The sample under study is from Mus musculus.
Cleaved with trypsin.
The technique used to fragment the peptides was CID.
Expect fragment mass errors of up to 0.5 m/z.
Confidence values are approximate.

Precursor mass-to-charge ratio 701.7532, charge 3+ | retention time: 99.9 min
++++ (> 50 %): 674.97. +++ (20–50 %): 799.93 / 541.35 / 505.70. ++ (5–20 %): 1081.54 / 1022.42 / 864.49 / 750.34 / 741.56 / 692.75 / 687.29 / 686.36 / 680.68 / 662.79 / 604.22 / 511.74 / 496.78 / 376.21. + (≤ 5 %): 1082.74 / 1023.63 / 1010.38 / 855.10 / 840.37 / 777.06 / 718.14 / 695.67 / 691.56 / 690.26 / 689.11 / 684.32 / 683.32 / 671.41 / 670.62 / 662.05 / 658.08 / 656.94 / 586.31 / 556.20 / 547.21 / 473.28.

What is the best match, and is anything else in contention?
1. [+229.1629]-LIDLGVGLAPYSAVEK[+229.1629] [very strong]

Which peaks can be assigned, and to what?
376.21 = y1, 496.78 = b8-H2O²⁺, 505.70 = b8²⁺, 511.74 = y7²⁺, 541.35 = b9²⁺, 547.21 = y8²⁺, 586.31 = y3-H2O, 604.22 = y3, 662.79 = b11-H2O²⁺ or b11-NH3²⁺, 671.41 = b11²⁺, 674.97 = y4, 741.56 = b13-H2O²⁺ or b5, 750.34 = b13²⁺, 799.93 = b14²⁺, 840.37 = b6, 864.49 = b15²⁺, 1010.38 = b8, 1022.42 = y7, 1081.54 = b9, 1082.74 = b9 13C